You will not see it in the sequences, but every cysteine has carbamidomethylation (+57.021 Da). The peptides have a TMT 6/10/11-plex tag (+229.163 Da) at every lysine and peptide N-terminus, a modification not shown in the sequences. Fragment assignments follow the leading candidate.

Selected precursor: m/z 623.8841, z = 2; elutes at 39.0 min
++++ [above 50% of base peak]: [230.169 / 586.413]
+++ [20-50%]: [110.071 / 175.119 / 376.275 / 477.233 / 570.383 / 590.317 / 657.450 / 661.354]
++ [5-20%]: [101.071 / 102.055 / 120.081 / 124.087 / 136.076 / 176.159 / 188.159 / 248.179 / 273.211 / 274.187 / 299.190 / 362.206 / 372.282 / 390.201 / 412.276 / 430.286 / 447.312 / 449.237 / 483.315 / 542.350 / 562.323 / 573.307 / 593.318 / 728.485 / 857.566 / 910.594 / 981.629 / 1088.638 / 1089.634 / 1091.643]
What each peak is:
376.28 → y1+
586.41 → y3+
657.45 → y4+
857.57 → y6+
390.20 → b1+
477.23 → b2+
590.32 → b3+
661.35 → b4+
362.21 → a1+
449.24 → a2+
562.32 → a3+
230.17 → cleaved tag
Assignment: CSLAPLK
P(correct): 99%
Lower-ranked matches: none found
Modifications: only the fixed ones
Precursor mass error: +1.3 ppm
Protein's organism: Homo sapiens
Measured neutral mass: 1245.754 Da
Residues the ladder does not order: P5-L6

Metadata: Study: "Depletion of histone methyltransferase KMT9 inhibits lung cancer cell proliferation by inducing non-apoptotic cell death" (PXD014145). The origin of the sample is Homo sapiens. Sample details: strain: A549; material: cells; time: 3 days after transfection; medium: DMEM with 10% fetal calf serum; mixed conditions: siControl and siKMT9alpha knock-down, 4 replicates each. Protein digestion was performed with trypsin. The instrument was Q Exactive, and the fragmentation method was HCD.